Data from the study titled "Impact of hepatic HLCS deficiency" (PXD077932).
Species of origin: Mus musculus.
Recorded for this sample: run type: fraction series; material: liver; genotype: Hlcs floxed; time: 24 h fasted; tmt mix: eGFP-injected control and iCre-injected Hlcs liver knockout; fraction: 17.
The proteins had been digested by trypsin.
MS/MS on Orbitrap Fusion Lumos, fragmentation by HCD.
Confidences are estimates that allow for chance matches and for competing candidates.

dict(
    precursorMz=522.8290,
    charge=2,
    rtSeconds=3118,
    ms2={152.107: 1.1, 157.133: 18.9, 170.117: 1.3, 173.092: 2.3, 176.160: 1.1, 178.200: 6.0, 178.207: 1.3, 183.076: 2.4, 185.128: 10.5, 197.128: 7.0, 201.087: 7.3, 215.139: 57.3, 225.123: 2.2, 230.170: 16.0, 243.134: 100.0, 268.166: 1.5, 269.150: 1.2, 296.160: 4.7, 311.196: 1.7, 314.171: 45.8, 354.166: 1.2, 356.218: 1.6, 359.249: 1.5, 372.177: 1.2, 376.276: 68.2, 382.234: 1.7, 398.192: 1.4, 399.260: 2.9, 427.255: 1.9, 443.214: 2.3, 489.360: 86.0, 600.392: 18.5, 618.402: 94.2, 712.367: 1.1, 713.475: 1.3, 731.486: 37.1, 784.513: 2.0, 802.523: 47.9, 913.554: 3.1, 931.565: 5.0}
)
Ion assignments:
- y1 +K(+229.16), 376.276
- y2 +L, 489.360
- y3 +E, 618.402
- y4 +L, 731.486
- y5 +A, 802.523
- y6 +E, 931.565
- b2 +LE, 243.134
- b3 +A, 314.171
- b4 +L, 427.255
- y1-NH3, 359.249
- y3-H2O, 600.392
- y4-H2O, 713.475
- y5-H2O, 784.513
- y6-H2O, 913.554
- b2-H2O, 225.123
- b3-H2O, 296.160
- a2, 215.139
- a4, 399.260
- int AL-CO, 157.133
- int EA-CO, 173.092
- int EA-H2O, 183.076
- int AL, 185.128
- int EA, 201.087
- int LEL, 356.218
- int EALE, 443.214
- cleaved tag, 230.170
Potential peptides:
  LEALELK(+229.16) | 99%
Modified residues: a TMT 6/10/11-plex tag on K7
Formula: C45[13C]4H86N9[15N]O14
Theoretical neutral mass: 1043.6430 Da
Mass error: +0.5 ppm
Bonds covered: 6 of 6
Observed mass: 1043.643 Da